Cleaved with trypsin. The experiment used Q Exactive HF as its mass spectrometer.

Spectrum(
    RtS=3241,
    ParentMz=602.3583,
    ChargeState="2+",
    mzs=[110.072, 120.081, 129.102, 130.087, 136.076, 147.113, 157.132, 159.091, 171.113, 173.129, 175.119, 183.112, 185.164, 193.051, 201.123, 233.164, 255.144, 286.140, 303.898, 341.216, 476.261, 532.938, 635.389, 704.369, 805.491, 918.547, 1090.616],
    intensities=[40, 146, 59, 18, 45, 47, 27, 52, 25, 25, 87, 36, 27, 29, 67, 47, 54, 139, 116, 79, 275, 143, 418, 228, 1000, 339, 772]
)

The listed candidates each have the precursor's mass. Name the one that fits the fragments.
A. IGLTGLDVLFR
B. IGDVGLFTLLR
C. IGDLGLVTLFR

Option: C; peptide: IGDLGLVTLFR.

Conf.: 0.99
Identified fragments: y_1 +R 175.119 | y_5 635.389 | y_7 +GL 805.491 | y_10 +GDL 1090.616 | b_2 +IG 171.113 | b_3 +D 286.140 | internal VT-28 173.129 | internal VT-18 183.112 | internal VT 201.123 | Imm-F 120.081